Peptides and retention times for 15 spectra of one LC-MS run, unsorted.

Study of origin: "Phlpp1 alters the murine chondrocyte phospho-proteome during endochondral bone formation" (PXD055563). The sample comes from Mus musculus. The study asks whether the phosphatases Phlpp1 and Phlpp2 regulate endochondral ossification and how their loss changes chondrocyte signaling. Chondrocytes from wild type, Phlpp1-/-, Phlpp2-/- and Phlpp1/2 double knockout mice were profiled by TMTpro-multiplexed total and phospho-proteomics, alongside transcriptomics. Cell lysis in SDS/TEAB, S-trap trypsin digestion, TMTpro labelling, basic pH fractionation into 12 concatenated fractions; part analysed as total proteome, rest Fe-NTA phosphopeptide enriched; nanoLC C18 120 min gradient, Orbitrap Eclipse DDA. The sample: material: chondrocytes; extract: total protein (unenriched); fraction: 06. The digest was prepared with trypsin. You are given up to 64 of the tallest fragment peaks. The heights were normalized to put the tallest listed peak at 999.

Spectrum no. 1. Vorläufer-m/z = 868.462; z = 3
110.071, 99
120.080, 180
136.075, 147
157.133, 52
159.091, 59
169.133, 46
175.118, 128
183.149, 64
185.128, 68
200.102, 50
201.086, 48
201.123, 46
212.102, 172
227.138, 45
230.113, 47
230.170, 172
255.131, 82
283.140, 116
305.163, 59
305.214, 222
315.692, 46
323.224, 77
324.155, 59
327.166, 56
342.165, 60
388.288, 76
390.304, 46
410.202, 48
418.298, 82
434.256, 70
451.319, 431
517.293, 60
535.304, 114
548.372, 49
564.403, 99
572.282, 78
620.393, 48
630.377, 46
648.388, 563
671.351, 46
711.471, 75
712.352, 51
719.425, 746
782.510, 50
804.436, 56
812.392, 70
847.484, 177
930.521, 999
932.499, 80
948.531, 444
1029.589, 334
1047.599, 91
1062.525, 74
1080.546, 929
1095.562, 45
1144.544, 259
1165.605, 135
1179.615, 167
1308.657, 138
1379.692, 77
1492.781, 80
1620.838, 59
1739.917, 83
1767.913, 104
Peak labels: y(1) (175.118) | y(4) (572.282) | y(5) (671.351) | y(9) (1144.544) | b(1) (434.256) | b(2) (535.304) | b(3) (648.388) | b(4) (719.425) | b(5) (847.484) | b(6) (948.531) | b(7) (1047.599) | y(2)-NH3 (305.163) | y(9)-CH4SO (1080.546) | y(10)-CH4SO (1179.615) | y(11)-CH4SO (1308.657) | y(12)-CH4SO (1379.692) | y(13)-CH4SO (1492.781) | b(2)-H2O (517.293) | b(3)-H2O (630.377) | b(6)-H2O (930.521) | b(7)-H2O (1029.589) | a(3) (620.393) | internal-LA-CO (157.133) | internal-LA (185.128) | internal-AQ (200.102) | internal-AE (201.086) | internal-TV (201.123) | internal-QT-H2O (212.102) | internal-QT (230.113) | internal-PTQ (327.166) | immonium F (120.080) | immonium Y (136.075) | intact tag (305.214)
Peptide matches:
#1 [+304.2071]-ETLAQTVLAEVPTQM[+15.9949]VSYFR (very high, 99%)
Retention time: 115.0 min

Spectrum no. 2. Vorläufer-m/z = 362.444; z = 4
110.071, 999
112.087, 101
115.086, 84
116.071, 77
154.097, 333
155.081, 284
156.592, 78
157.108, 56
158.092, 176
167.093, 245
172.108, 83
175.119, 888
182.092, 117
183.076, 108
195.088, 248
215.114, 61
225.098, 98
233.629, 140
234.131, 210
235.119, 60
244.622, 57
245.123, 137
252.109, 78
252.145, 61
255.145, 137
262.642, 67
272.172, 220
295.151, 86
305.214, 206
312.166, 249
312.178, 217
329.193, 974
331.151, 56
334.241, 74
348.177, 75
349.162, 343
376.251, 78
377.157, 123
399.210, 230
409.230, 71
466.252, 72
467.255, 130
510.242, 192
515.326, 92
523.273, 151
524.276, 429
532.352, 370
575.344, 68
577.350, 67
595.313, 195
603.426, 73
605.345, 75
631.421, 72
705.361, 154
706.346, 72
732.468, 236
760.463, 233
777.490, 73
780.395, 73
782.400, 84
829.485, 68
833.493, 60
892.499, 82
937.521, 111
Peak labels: y(1) (175.119) | y(2) (312.178) | y(2)++ (156.592) | y(3) (399.210) | b(1) (376.251) | b(2) (532.352) | b(3) (631.421) | b(4) (760.463) | y(1)-H2O (157.108) | y(1)-NH3 (158.092) | y(2)-NH3 (295.151) | y(4)-NH3 (510.242) | b(2)-NH3 (515.326) | a(3) (603.426) | a(4) (732.468) | immonium H (110.071) | immonium R-NH3 (112.087) | intact tag (305.214)
Peptide matches:
#1 [+304.2071]-ARVEC[+57.0215]QSHR (very high, 99%)
Retention time: 15.5 min

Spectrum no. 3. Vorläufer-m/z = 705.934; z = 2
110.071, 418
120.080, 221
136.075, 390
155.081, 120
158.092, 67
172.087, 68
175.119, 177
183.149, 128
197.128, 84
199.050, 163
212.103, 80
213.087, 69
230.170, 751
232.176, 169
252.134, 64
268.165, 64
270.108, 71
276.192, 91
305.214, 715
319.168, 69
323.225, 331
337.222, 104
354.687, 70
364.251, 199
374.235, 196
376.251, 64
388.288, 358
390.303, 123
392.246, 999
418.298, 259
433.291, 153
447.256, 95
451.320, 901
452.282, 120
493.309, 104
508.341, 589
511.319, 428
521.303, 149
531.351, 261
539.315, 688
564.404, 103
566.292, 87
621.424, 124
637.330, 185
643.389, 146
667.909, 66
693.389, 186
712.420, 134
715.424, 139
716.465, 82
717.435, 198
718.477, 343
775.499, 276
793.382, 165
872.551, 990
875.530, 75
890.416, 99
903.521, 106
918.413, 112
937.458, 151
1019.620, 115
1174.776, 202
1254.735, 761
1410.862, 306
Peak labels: y(1) (451.320) | y(2) (508.341) | y(3) (621.424) | y(4) (718.477) | y(5) (775.499) | y(6) (872.551) | y(7) (1019.620) | b(1) (392.246) | b(2) (539.315) | b(4) (693.389) | b(6) (903.521) | b(2)-H2O (521.303) | a(1) (364.251) | a(2) (511.319) | a(6) (875.530) | precursor (1410.862) | internal-PG (155.081) | internal-PGP (252.134) | internal-GPL (268.165) | immonium F (120.080) | intact tag (305.214)
Peptide matches:
#1 [+304.2071]-SFPGPLGK[+304.2071] (very high, 99%)
Retention time: 81.5 min

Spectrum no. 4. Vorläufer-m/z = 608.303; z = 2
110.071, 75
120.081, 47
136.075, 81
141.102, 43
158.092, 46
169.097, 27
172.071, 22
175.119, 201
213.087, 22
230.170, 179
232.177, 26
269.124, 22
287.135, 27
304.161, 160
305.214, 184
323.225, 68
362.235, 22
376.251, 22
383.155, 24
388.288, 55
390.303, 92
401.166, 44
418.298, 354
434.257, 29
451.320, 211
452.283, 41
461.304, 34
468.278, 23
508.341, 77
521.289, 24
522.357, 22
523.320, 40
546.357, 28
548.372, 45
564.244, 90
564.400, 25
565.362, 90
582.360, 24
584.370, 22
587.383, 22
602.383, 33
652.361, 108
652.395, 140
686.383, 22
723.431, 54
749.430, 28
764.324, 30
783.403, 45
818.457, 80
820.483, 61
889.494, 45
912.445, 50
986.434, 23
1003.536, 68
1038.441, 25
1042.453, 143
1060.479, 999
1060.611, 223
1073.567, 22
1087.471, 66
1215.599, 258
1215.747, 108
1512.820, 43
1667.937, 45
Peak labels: y(1) (175.119) | y(2) (304.161) | y(4) (564.244) | y(6) (764.324) | b(1) (452.283) | b(2) (523.320) | b(3) (652.361) | b(4) (783.403) | b(5) (912.445) | y(1)-NH3 (158.092) | y(2)-NH3 (287.135) | precursor (1215.599) | immonium F (120.081) | intact tag (305.214)
Peptide matches:
#1 [+304.2071]-FAEMEER (very high, 99%)
Retention time: 61.1 min

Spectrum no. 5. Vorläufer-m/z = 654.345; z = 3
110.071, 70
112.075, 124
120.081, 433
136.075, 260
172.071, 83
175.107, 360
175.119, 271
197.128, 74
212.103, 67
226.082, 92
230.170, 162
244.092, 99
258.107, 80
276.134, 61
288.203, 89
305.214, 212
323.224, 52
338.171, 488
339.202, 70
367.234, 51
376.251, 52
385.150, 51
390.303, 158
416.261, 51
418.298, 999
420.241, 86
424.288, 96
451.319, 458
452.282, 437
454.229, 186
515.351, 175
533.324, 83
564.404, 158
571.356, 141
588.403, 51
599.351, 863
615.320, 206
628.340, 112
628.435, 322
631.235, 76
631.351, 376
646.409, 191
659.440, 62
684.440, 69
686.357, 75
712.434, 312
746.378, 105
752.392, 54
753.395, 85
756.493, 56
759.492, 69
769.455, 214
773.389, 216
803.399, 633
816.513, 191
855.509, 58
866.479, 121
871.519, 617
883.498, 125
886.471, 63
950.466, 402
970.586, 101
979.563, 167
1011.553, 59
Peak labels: y(1) (175.119) | y(2) (288.203) | y(3) (416.261) | y(5) (631.351) | y(6) (746.378) | y(7) (803.399) | y(8) (950.466) | b(1) (452.282) | b(2) (599.351) | b(3) (712.434) | b(4) (769.455) | b(5) (883.498) | b(6) (1011.553) | b(5)-NH3 (866.479) | a(1) (424.288) | a(2) (571.356) | a(3) (684.440) | a(5) (855.509) | immonium F (120.081) | intact tag (305.214)
Peptide matches:
#1 [+304.2071]-FFLGNQFGDSQQLR (very high, 99%)
Retention time: 101.8 min

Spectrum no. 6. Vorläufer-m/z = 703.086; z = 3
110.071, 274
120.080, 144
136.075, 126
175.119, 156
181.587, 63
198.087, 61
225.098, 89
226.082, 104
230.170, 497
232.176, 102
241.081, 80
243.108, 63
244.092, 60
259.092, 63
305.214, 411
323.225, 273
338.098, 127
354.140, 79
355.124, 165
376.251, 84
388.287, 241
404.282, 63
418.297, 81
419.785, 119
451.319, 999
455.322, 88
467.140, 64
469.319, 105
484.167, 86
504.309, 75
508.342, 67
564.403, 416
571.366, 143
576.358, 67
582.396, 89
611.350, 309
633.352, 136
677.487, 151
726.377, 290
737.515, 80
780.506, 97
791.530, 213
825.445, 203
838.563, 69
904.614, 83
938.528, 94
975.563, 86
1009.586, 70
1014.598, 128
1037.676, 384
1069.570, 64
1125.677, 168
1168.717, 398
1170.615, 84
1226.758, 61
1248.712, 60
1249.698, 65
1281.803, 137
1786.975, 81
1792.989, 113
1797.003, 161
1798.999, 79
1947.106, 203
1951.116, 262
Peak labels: y(1) (451.319) | y(2) (611.350) | y(3) (726.377) | y(4) (825.445) | y(5) (938.528) | y(6) (1069.570) | y(7) (1170.615) | b(1) (737.515) | b(2) (838.563) | b(2)++ (419.785) | b(3)++ (469.319) | b(5)-H2O++ (576.358) | intact tag (305.214)
Peptide matches:
#1 [+304.2071]-K[+304.2071]TVTMIVDC[+57.0215]K[+304.2071] (very high, 99%)
Retention time: 77.7 min

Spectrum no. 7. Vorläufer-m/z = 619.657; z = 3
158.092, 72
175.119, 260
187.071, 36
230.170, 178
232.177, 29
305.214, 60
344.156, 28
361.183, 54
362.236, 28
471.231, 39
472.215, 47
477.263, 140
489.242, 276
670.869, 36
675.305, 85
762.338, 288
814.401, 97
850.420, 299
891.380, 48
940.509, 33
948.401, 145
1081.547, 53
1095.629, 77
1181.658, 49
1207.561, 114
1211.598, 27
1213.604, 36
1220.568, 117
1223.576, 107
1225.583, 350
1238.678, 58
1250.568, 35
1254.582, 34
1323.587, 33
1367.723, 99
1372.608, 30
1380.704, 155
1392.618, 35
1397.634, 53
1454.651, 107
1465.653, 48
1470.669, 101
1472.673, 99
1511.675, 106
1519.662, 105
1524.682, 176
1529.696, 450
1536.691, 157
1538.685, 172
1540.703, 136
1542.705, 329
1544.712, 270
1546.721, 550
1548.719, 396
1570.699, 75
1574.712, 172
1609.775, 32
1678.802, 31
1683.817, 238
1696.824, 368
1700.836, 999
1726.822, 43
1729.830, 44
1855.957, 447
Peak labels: y(1) (175.119) | y(3) (361.183) | y(4) (489.242) | y(6) (675.305) | y(7) (762.338) | y(8) (891.380) | y(9) (948.401) | y(10) (1380.704) | b(1) (362.236) | b(2) (477.263) | b(5) (1095.629) | y(1)-NH3 (158.092) | y(3)-NH3 (344.156) | y(4)-H2O (471.231) | y(4)-NH3 (472.215) | intact tag (305.214)
Peptide matches:
#1 [+304.2071]-GDK[+304.2071]GESGEQGER (very high, 99%)
Retention time: 24.9 min

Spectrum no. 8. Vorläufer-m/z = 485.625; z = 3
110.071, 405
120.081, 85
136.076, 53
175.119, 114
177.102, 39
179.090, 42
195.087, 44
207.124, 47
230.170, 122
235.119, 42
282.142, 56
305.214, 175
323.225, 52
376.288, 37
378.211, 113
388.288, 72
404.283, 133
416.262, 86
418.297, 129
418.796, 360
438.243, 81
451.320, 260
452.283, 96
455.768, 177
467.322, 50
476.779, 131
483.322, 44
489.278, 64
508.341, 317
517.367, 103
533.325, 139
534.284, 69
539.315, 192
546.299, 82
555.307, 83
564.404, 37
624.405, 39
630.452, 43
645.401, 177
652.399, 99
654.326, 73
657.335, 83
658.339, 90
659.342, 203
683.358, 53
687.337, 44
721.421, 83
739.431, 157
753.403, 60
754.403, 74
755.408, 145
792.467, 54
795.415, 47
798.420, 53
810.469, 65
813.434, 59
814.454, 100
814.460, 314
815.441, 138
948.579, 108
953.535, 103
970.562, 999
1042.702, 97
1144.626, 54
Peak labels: y(1) (451.320) | y(2) (508.341) | y(3) (645.401) | b(1) (452.283) | b(2) (539.315) | b(3) (652.399) | b(4) (739.431) | b(5) (810.469) | b(4)-H2O (721.421) | a(3) (624.405) | immonium H (110.071) | immonium F (120.081) | intact tag (305.214)
Peptide matches:
#1 [+304.2071]-FSISAHGK[+304.2071] (very high, 99%)
Retention time: 61.6 min

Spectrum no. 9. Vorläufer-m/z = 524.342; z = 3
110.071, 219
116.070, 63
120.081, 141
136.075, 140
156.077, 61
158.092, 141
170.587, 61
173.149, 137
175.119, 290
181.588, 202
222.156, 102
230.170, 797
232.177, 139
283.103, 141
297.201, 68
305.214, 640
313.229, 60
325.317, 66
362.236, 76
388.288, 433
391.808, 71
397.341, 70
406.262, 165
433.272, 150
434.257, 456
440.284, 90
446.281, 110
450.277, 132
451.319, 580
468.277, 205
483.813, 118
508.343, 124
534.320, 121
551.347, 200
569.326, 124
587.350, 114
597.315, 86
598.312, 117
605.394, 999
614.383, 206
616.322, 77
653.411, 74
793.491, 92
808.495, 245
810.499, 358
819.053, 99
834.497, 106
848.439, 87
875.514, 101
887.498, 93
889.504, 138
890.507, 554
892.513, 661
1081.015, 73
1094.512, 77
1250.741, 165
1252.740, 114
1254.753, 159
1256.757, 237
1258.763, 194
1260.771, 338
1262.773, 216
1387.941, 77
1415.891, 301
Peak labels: y(1) (451.319) | y(2) (508.343) | y(3) (605.394) | b(1) (362.236) | b(2) (433.272) | b(3) (534.320) | b(4)++ (483.813) | intact tag (305.214)
Peptide matches:
#1 [+304.2071]-GATK[+304.2071]PGK[+304.2071] (very high, 99%)
Retention time: 40.7 min

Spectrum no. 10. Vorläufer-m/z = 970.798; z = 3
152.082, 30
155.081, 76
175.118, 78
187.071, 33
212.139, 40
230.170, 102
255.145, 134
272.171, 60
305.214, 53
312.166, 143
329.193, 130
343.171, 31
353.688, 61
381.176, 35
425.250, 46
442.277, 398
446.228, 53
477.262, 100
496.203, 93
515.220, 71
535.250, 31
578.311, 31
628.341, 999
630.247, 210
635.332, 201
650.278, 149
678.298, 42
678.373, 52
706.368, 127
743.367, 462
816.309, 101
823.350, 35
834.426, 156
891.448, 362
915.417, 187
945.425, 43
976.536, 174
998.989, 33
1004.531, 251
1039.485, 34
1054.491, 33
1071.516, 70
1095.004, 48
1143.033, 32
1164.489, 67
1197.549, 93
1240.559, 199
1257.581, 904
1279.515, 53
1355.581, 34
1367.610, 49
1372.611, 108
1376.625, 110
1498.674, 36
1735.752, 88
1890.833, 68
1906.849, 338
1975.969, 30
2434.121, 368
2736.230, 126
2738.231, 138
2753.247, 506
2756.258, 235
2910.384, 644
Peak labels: y(1) (175.118) | y(2) (272.171) | y(3) (329.193) | y(4) (442.277) | y(6) (628.341) | y(7) (743.367) | y(9) (915.417) | y(10) (1071.516) | y(12) (1257.581) | y(13) (1372.611) | y(19) (1906.849) | y(25) (2434.121) | b(2) (477.262) | b(3) (578.311) | b(4) (635.332) | b(5) (706.368) | b(6) (834.426) | b(7) (891.448) | b(8) (1004.531) | y(2)-NH3 (255.145) | y(3)-NH3 (312.166) | y(4)-NH3 (425.250) | y(10)-NH3 (1054.491) | y(12)-NH3 (1240.559) | y(13)-NH3 (1355.581) | y(13)-NH3++ (678.298) | y(17)-NH3 (1735.752) | a(5) (678.373) | a(8) (976.536) | precursor (2910.384) | internal-PG (155.081) | internal-GE (187.071) | internal-GER (343.171) | internal-PPGE (381.176) | internal-PPGED (496.203) | internal-PGPPGE (535.250) | intact tag (305.214)
Peptide matches:
#1 [+304.2071]-GDTGAQGLPGPPGEDGERGDDGEIGPR (very high, 99%)
Retention time: 61.0 min

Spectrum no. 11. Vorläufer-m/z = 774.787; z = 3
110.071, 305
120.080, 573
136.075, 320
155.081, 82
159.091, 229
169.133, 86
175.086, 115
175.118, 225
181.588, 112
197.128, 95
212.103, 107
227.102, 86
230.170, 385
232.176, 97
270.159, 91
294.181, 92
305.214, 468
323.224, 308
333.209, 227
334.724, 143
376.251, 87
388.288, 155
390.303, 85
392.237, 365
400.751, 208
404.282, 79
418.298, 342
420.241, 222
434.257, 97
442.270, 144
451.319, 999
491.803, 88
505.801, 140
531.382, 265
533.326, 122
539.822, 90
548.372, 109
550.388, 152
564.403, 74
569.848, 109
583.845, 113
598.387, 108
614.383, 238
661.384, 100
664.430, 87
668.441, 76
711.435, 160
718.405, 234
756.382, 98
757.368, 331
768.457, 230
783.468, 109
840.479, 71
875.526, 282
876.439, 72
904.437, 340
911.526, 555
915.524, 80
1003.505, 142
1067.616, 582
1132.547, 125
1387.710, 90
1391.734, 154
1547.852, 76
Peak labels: y(1) (451.319) | y(2) (614.383) | y(3) (711.435) | y(4) (768.457) | y(5) (915.524) | b(1) (418.298) | b(2) (531.382) | b(3) (668.441) | b(3)++ (334.724) | b(4) (783.468) | b(4)++ (392.237) | b(5) (911.526) | b(6)++ (505.801) | b(7) (1067.616) | b(8)++ (583.845) | a(1) (390.303) | internal-GP (155.081) | immonium H (110.071) | immonium F (120.080) | immonium Y (136.075) | intact tag (305.214)
Peptide matches:
#1 [+304.2071]-LLHDQVGVIQFGPYK[+304.2071] (very high, 99%)
Retention time: 101.5 min

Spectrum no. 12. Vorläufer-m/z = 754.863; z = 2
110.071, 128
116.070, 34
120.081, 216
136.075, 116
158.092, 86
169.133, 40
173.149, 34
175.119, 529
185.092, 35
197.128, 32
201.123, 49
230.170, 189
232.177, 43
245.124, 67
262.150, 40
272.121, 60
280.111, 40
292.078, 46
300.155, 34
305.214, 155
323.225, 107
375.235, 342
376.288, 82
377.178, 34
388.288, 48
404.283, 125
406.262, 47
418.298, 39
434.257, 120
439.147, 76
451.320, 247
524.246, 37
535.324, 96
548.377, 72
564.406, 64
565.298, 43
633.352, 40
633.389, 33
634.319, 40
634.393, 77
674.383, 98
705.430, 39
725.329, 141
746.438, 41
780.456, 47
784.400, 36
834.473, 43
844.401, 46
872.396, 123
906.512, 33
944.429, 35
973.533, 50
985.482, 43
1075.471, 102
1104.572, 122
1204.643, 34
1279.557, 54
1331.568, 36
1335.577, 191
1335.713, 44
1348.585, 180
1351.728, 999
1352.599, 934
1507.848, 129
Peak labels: y(1) (175.119) | y(3) (377.178) | y(4) (524.246) | y(6) (784.400) | y(7) (944.429) | y(8) (1075.471) | b(1) (434.257) | b(2) (565.298) | b(3) (725.329) | b(4) (872.396) | b(5) (985.482) | y(1)-NH3 (158.092) | a(1) (406.262) | a(4) (844.401) | internal-MC[+57.0215]F (439.147) | immonium F (120.081) | intact tag (305.214)
Peptide matches:
#1 [+304.2071]-EMC[+57.0215]FLFSDR (very high, 99%)
Probable second peptide in the scan: [+304.2071]-VMVAEALDISR, charge 2, m/z 754.43; its peaks: y(2) (262.150) | y(3) (375.235) | b(2) (535.324) | b(3) (634.393) | y(6) (674.383) | b(4) (705.430) | b(5) (834.473) | y(9) (973.533) | y(10) (1104.572)
Retention time: 98.8 min

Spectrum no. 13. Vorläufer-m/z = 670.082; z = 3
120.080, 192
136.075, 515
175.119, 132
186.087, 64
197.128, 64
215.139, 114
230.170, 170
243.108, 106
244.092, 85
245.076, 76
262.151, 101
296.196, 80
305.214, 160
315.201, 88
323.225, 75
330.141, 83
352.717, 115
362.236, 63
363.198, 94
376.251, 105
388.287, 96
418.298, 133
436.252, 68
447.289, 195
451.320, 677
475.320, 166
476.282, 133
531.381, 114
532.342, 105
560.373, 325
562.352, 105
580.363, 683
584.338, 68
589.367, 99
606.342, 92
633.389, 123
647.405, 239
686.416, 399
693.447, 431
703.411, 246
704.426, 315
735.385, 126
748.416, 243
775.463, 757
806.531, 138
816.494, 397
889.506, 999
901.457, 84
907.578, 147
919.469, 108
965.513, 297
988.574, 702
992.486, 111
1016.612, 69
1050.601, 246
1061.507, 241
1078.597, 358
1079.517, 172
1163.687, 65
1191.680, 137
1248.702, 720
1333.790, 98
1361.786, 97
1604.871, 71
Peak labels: y(1) (451.320) | y(2) (580.363) | y(3) (693.447) | y(4) (806.531) | y(5) (907.578) | b(1) (376.251) | b(2) (447.289) | b(3) (560.373) | b(4) (647.405) | b(5) (704.426) | b(6) (775.463) | b(7) (889.506) | b(8) (988.574) | y(2)-H2O (562.352) | b(5)-H2O (686.416) | internal-AN (186.087) | internal-LT-H2O (197.128) | internal-LT (215.139) | internal-GAN (243.108) | internal-SGAN (330.141) | intact tag (305.214)
Peptide matches:
#1 [+304.2071]-AALSGANVLTLIEK[+304.2071] (very high, 99%)
Probable second peptide in the scan: [+304.2071]-GLGTDEDSILNLLTSR, charge 3, m/z 670.03; its peaks: y(1) (175.119) | y(2) (262.151) | y(3) (363.198) | b(2) (475.320) | y(4) (476.282) | b(3) (532.342) | y(5) (589.367) | b(4) (633.389) | y(6) (703.411) | b(5) (748.416) | y(7) (816.494) | b(7) (992.486) | y(9) (1016.612) | b(8) (1079.517)
Retention time: 115.9 min

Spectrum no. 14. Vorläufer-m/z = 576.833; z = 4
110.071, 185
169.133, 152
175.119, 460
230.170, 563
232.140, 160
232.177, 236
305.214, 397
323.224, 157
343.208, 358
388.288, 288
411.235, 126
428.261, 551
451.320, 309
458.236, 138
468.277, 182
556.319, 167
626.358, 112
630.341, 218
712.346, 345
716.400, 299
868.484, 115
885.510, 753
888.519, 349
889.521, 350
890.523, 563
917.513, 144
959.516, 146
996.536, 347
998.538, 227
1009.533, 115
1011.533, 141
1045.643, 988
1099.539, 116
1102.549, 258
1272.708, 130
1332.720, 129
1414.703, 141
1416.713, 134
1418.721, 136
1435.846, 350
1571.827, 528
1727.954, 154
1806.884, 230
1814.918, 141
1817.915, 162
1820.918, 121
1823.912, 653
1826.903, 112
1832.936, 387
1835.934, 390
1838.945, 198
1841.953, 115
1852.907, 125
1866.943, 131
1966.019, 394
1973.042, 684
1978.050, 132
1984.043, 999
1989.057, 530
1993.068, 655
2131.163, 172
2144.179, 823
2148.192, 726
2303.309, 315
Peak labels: y(1) (175.119) | y(2) (232.140) | y(4) (428.261) | y(5) (556.319) | y(7) (1045.643) | b(1) (468.277) | b(3) (712.346) | b(5)++ (630.341) | b(8)+++ (626.358) | y(4)-NH3 (411.235) | intact tag (305.214)
Peptide matches:
#1 [+304.2071]-YEDK[+304.2071]DGK[+304.2071]QPVGR (very high, 99%)
Retention time: 44.5 min

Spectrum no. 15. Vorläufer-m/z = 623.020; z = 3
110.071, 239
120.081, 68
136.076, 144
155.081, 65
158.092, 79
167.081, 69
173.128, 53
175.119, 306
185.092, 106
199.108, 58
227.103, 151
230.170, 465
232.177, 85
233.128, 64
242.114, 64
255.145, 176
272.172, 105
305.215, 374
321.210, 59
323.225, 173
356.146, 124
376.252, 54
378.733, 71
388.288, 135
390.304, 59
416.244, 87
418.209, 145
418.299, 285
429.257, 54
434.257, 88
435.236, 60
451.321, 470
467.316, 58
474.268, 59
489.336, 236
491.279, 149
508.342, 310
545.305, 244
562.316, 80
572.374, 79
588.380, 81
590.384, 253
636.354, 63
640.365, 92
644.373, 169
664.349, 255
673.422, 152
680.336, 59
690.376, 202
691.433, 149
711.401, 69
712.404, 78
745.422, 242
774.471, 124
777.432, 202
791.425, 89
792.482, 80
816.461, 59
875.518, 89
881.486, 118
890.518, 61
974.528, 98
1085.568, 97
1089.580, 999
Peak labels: y(1) (175.119) | y(2) (272.172) | y(4) (474.268) | y(5) (545.305) | y(6) (644.373) | y(7) (745.422) | y(8) (816.461) | y(10) (974.528) | b(1) (418.299) | b(2) (489.336) | b(3) (590.384) | b(4) (691.433) | b(5) (792.482) | y(1)-NH3 (158.092) | y(2)-NH3 (255.145) | b(3)-H2O (572.374) | b(4)-H2O (673.422) | b(5)-H2O (774.471) | b(6)-H2O (875.518) | a(1) (390.304) | intact tag (305.215)
Peptide matches:
#1 [+304.2071]-IATTTTGTATVATTPR (very high, 99%)
Retention time: 58.9 min